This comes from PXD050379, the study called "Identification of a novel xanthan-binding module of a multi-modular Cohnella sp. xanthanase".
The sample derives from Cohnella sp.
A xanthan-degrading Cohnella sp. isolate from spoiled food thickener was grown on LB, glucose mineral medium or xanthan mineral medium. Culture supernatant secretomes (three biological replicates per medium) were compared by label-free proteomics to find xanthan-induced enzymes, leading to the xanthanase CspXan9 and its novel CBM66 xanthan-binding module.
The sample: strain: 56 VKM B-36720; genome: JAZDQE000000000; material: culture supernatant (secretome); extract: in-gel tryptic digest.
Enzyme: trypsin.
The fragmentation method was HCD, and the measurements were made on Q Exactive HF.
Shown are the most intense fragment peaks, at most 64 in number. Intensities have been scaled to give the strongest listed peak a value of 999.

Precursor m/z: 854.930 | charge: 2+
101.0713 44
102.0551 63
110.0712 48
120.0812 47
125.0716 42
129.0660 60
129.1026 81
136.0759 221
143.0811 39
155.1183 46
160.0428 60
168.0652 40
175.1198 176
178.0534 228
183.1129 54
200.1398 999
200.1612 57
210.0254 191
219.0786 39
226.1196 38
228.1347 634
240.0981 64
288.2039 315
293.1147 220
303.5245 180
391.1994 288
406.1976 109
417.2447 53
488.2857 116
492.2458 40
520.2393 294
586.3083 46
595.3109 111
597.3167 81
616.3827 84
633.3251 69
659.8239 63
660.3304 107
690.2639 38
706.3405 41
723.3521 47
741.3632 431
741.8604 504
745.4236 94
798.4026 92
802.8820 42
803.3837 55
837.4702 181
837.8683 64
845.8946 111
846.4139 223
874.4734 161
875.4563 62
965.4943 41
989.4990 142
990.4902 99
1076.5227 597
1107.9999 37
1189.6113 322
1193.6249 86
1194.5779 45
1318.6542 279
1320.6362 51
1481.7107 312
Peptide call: NIYELSDEEKAEIR
Est. probability: 99%
Elemental formula: C73H117N19O28; Matched intensity: 73%; Bond coverage: 12 of 13; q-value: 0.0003; Source protein: Glutamine synthetase (glnA, A0ABT6TCY0); Order not fixed by the main ion series: N1-I2
Marked peaks: 175.1198 is y1; 288.2039 is y2; 417.2447 is y3; 488.2857 is y4; 616.3827 is y5; 745.4236 is y6; 874.4734 is y7; 989.4990 is y8; 1076.5227 is y9; 1189.6113 is y10; 595.3109 is y10(2+); 1318.6542 is y11; 659.8239 is y11(2+); 1481.7107 is y12; 741.3632 is y12(2+); 228.1347 is b2; 391.1994 is b3; 520.2393 is b4; 633.3251 is b5; 586.3083 is y10-H2O(2+); 200.1398 is a2; 492.2458 is a4; 846.4139 is precursor-NH3(2+); 293.1147 is int YE; 406.1976 is int IYE; 102.0551 is immonium E; 136.0759 is immonium Y; 741.8604 is y12(2+) iso1